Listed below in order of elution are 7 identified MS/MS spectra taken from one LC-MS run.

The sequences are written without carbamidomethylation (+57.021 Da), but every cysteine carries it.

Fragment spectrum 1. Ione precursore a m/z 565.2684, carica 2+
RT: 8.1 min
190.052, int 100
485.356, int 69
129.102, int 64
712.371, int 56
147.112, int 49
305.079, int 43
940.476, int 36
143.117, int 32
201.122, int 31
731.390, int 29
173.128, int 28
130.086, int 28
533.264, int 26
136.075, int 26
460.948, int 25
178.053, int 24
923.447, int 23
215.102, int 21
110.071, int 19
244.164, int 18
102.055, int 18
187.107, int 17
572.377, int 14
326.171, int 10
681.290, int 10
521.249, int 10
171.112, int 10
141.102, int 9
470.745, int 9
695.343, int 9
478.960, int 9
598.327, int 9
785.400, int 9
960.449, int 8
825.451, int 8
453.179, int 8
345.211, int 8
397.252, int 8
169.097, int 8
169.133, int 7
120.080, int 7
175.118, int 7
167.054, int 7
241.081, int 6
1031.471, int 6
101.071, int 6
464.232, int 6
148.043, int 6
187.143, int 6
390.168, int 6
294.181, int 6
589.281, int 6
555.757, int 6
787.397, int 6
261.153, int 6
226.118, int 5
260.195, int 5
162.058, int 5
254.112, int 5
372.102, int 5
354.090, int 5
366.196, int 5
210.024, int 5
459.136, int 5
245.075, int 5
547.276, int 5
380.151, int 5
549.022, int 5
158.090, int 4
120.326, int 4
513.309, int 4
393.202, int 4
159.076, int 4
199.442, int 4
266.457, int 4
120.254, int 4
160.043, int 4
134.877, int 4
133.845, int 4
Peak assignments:
147.112,y1
260.195,y2
397.252,y3
598.327,y5
712.371,y6
825.451,y7
940.476,y8
470.745,y8++
190.052,b1
305.079,b2
129.102,y1-H2O
130.086,y1-NH3
695.343,y6-NH3
923.447,y8-NH3
241.081,b2-CH4SO
162.058,a1
390.168,a3
533.264,parent-CH4SO++
453.179,internal-NSNH
110.071,imm(H)
Shortlist: {"(+42.01)-M(+15.99)DINSNHIK": "confident, 99%"}
PTMs: acetylation on the N-terminus and oxidation on M1 | Explained intensity: 45% | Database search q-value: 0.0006

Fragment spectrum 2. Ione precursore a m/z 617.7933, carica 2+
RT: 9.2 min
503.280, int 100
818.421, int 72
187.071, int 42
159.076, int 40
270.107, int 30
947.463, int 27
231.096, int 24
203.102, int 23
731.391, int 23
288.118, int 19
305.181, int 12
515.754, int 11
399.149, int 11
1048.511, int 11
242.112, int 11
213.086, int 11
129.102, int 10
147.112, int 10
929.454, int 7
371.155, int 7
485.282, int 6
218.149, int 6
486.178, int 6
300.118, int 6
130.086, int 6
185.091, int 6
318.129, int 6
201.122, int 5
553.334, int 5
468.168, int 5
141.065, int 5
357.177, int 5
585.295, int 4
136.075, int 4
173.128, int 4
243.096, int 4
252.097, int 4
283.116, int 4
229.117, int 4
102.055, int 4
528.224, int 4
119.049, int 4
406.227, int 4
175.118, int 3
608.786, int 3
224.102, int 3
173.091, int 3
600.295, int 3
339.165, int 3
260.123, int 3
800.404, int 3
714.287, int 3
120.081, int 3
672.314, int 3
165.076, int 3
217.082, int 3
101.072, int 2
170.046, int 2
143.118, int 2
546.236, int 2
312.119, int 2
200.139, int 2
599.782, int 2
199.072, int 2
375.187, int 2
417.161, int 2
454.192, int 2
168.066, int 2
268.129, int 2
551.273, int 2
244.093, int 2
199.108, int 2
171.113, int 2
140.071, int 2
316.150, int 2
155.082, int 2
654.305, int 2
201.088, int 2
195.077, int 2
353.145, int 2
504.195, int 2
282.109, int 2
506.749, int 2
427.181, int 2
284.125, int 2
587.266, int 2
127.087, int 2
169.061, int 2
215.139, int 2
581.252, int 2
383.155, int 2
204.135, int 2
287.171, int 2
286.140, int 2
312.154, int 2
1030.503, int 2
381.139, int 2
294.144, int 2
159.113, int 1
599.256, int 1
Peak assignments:
147.112,y1
218.149,y2
305.181,y3
406.227,y4
503.280,y5
731.391,y7
818.421,y8
947.463,y9
1048.511,y10
187.071,b2
288.118,b3
417.161,b4
504.195,b5
129.102,y1-H2O
130.086,y1-NH3
200.139,y2-H2O
201.122,y2-NH3
287.171,y3-H2O
600.295,y6-H2O
800.404,y8-H2O
929.454,y9-H2O
1030.503,y10-H2O
515.754,y10-H2O++
551.273,y11-H2O++
169.061,b2-H2O
270.107,b3-H2O
399.149,b4-H2O
486.178,b5-H2O
714.287,b7-H2O
159.076,a2
260.123,a3
608.786,parent-H2O++
155.082,internal-AT-H2O
171.113,internal-PT-CO
173.091,internal-AT
185.091,internal-DP-CO
199.072,internal-ES-H2O
199.108,internal-PT
203.102,internal-TE-CO
213.086,internal-DP
217.082,internal-ES
229.117,internal-LD
231.096,internal-TE
268.129,internal-PTS-H2O
286.140,internal-PTS
300.118,internal-TES-H2O
316.150,internal-SLD
318.129,internal-TES
357.177,internal-PTSA
102.055,imm(E)
Shortlist: {"DATESLDPTSAK": "confident, 99%"}
PTMs: none | Explained intensity: 80% | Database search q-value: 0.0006

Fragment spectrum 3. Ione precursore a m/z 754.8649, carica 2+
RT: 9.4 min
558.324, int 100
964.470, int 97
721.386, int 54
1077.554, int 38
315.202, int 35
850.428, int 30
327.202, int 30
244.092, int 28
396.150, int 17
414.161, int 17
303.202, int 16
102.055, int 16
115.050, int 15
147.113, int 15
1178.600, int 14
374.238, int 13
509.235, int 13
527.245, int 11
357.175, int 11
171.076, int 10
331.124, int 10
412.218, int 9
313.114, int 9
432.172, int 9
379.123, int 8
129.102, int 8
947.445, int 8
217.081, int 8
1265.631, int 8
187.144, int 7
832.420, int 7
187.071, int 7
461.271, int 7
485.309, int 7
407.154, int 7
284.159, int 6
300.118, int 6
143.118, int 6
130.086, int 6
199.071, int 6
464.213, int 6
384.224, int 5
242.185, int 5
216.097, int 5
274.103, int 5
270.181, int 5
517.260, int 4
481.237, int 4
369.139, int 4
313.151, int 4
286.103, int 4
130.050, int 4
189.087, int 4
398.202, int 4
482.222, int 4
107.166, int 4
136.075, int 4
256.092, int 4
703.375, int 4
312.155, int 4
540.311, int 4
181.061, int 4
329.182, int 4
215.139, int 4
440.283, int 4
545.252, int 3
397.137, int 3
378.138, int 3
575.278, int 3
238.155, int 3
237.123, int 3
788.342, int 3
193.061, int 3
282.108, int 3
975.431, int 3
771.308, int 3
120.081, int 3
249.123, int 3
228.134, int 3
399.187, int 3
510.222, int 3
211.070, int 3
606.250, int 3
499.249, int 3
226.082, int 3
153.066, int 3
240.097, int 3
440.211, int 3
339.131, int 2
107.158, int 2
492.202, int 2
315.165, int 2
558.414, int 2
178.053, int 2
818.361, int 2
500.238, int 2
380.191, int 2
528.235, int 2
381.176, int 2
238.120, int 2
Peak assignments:
147.113,y1
303.202,y3
374.238,y4
461.271,y5
558.324,y6
721.386,y7
850.428,y8
964.470,y9
1077.554,y10
1178.600,y11
1265.631,y12
115.050,b2
244.092,b3
331.124,b4
432.172,b5
545.252,b6
788.342,b8
129.102,y1-H2O
130.086,y1-NH3
540.311,y6-H2O
703.375,y7-H2O
832.420,y8-H2O
947.445,y9-NH3
226.082,b3-H2O
313.114,b4-H2O
414.161,b5-H2O
527.245,b6-H2O
771.308,b8-NH3
216.097,a3
517.260,a6
171.076,internal-ST-H2O
187.071,internal-GE
187.144,internal-TI-CO
189.087,internal-ST
199.071,internal-ES-H2O
215.139,internal-TI
217.081,internal-ES
228.134,internal-IN
256.092,internal-GES-H2O
274.103,internal-GES
313.151,internal-PSAG
315.165,internal-SAGV
329.182,internal-TIN
357.175,internal-INE
407.154,internal-NEY
412.218,internal-PSAGV
102.055,imm(E)
136.075,imm(Y)
Shortlist: {"GGESTINEYPSAGVK": "confident, 99%"}
PTMs: none | Explained intensity: 71% | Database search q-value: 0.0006

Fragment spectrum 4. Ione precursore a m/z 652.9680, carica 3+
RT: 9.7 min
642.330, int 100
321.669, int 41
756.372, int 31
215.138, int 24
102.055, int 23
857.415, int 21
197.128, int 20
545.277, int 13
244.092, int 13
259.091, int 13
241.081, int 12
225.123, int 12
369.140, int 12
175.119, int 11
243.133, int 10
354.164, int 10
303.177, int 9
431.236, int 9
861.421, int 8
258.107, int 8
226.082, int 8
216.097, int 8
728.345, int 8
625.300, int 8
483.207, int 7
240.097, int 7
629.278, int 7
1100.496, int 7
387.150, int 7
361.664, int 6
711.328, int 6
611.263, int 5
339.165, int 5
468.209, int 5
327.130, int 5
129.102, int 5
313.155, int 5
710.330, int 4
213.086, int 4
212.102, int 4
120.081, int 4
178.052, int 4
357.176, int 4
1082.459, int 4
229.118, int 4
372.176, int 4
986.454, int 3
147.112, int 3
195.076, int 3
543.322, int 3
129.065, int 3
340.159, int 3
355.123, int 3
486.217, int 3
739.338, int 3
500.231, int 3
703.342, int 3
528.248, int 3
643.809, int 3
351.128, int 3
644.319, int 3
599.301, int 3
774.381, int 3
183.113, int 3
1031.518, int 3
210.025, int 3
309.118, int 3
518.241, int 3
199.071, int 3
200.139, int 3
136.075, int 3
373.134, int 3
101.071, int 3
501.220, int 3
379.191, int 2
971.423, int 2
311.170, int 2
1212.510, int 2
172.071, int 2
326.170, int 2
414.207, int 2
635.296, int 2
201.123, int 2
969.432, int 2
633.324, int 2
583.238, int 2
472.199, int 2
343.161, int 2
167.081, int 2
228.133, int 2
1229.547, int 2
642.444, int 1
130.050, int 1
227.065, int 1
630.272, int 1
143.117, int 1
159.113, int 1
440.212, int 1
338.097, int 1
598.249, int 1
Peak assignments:
175.119,y1
303.177,y2
431.236,y3
545.277,y4
642.330,y5
321.669,y5++
756.372,y6
857.415,y7
986.454,y8
1100.496,y9
1229.547,y10
243.133,b2
372.176,b3
501.220,b4
629.278,b5
728.345,b6
971.423,b8
414.207,y3-NH3
528.248,y4-NH3
625.300,y5-NH3
313.155,y5-NH3++
969.432,y8-NH3
225.123,b2-H2O
354.164,b3-H2O
483.207,b4-H2O
611.263,b5-H2O
710.330,b6-H2O
1082.459,b9-H2O
102.055,a1
215.138,a2
200.139,internal-QV-CO
201.123,internal-VE-CO
212.102,internal-NP
216.097,internal-TN
226.082,internal-EN-H2O
228.133,internal-QV
229.118,internal-VE
240.097,internal-EQ-H2O
241.081,internal-EE-H2O
244.092,internal-EN
258.107,internal-EQ
259.091,internal-EE
339.165,internal-EQV-H2O
340.159,internal-PNQ
343.161,internal-VEN
355.123,internal-ENE-H2O
357.176,internal-EQV
369.140,internal-EEQ-H2O
373.134,internal-ENE
387.150,internal-EEQ
472.199,internal-VENE
486.217,internal-EEQV
500.231,internal-LEEQ
101.071,imm(Q)
Shortlist: {"ELEEQVENETNPNQQR": "confident, 99%"}
PTMs: none | Explained intensity: 77% | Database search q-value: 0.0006

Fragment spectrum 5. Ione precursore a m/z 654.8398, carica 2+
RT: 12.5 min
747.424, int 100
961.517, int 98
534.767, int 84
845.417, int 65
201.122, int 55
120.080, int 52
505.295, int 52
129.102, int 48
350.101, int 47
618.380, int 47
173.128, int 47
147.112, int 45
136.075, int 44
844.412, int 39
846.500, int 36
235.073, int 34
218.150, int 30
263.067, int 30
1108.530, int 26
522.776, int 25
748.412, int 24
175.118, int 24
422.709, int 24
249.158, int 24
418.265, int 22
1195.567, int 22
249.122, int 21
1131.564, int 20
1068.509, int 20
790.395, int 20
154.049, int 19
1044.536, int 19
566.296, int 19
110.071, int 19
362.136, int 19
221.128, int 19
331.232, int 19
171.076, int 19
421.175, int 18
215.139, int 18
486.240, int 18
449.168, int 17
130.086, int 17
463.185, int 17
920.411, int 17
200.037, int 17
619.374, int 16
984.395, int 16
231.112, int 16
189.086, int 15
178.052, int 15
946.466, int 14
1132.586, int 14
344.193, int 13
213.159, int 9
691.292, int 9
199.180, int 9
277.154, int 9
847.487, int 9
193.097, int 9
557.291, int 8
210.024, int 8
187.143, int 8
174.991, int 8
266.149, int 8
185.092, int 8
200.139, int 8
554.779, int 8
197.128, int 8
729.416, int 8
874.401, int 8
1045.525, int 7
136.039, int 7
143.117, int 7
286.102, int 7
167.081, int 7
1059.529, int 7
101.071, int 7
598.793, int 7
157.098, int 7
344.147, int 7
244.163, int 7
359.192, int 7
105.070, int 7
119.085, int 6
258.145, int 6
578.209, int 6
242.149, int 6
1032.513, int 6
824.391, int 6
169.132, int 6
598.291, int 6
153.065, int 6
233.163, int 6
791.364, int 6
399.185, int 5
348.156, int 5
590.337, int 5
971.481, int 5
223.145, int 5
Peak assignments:
147.112,y1
218.150,y2
331.232,y3
418.265,y4
505.295,y5
618.380,y6
747.424,y7
846.500,y8
961.517,y9
554.779,y10++
1195.567,y11
598.291,y11++
201.122,b2
348.156,b3
463.185,b4
691.292,b6
129.102,y1-H2O
130.086,y1-NH3
200.139,y2-H2O
729.416,y7-H2O
522.776,y10-CH4SO++
566.296,y11-CH4SO++
399.185,b4-CH4SO
173.128,a2
350.101,internal-SM(+15.99)D
359.192,internal-SSLA
362.136,internal-M(+15.99)DV
449.168,internal-SM(+15.99)DV
598.793,y11++ isotope
Shortlist: {"ISM(+15.99)DVEISSLAK": "confident, 99%"}
PTMs: oxidation on M3 | Explained intensity: 43% | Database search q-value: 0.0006

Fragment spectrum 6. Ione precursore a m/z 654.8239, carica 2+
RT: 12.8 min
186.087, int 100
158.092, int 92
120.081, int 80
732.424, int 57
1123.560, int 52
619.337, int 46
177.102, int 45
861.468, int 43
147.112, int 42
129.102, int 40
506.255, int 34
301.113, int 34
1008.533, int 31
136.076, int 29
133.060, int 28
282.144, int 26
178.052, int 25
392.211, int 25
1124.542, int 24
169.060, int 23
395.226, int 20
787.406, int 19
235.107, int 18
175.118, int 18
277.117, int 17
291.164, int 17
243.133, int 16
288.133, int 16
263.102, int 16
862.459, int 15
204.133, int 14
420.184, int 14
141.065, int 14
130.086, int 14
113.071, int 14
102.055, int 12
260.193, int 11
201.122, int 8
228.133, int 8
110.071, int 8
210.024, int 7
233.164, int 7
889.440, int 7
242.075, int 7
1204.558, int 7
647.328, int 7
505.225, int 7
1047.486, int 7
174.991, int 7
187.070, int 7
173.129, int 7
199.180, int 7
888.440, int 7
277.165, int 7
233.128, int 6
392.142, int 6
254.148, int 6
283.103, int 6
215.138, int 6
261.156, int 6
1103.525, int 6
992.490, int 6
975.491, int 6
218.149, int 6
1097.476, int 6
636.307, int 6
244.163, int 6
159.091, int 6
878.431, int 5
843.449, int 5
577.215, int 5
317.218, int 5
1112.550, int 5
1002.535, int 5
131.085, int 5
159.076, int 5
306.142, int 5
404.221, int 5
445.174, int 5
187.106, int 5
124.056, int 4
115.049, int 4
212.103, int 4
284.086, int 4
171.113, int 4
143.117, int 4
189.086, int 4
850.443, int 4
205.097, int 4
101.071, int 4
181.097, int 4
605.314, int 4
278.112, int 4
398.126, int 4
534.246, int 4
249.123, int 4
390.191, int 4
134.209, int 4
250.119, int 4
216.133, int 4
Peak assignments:
147.112,y1
291.164,y3
392.211,y4
506.255,y5
619.337,y6
732.424,y7
861.468,y8
1008.533,y9
1123.560,y10
186.087,b2
301.113,b3
129.102,y1-H2O
130.086,y1-NH3
216.133,y2-H2O
843.449,y8-H2O
169.060,b2-NH3
283.103,b3-H2O
284.086,b3-NH3
158.092,a2
141.065,internal-TG-H2O
159.076,internal-TG
187.070,internal-AD
215.138,internal-EI-CO
228.133,internal-IN
235.107,internal-DF-CO
243.133,internal-EI
249.123,internal-FE-CO
263.102,internal-DF
277.117,internal-FE
392.142,internal-DFE
505.225,internal-DFEI
102.055,imm(E)
120.081,imm(F)
Shortlist: {"NADFEIINTGSK": "confident, 99%"}
PTMs: none | Explained intensity: 59% | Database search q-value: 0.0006

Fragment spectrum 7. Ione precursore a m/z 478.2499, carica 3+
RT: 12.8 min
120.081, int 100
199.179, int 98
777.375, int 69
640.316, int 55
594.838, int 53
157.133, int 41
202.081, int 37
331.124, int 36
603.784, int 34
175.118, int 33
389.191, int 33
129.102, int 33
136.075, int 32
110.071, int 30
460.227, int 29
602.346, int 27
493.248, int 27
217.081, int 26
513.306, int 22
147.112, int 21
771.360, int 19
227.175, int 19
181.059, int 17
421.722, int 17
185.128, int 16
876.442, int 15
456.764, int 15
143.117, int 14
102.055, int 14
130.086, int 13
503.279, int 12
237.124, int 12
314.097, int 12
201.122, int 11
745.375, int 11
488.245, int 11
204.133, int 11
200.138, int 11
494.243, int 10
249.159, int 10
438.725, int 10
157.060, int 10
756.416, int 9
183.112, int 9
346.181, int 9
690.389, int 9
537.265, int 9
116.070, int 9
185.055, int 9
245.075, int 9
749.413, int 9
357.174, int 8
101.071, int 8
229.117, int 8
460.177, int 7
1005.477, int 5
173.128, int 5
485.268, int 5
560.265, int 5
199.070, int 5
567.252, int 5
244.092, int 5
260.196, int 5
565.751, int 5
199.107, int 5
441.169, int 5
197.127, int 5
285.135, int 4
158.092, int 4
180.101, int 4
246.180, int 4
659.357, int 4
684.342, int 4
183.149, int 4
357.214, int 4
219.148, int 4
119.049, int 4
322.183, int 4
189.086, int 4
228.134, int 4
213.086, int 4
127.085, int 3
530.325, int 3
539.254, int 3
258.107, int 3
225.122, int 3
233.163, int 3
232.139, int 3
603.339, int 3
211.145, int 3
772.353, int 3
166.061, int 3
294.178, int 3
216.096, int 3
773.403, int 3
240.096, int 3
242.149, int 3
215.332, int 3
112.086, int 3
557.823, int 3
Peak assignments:
175.118,y1
232.139,y2
346.181,y3
493.248,y4
640.316,y5
777.375,y6
389.191,y6++
876.442,y7
438.725,y7++
1005.477,y8
560.265,y9++
603.784,y10++
227.175,b2
158.092,y1-NH3
494.243,y8-H2O++
199.179,a2
331.124,internal-SNE
102.055,imm(E)
110.071,imm(H)
112.086,imm(R-NH3)
120.081,imm(F)
Shortlist: {"LISNEVHFFNGR": "confident, 99%"}
PTMs: none | Explained intensity: 43% | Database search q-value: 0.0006

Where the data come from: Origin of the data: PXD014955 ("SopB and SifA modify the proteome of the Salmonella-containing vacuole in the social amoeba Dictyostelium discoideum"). Organisms in this study: Dictyostelium discoideum and Salmonella enterica subsp. enterica serovar Typhimurium str. 14028S. Vacuole-enriched fractions run on NuPAGE 4-12% gel, each lane cut into 10 slices, reduced, alkylated, in-gel trypsin digestion, C18 desalting; nano-LC (EASY-nLC 1000, 15 cm C18, 30 min gradient) on Q Exactive Plus, DDA top-10 HCD. Sample details: fraction: gel slice 4. The digesting enzyme was trypsin. How were the ions fragmented? By HCD.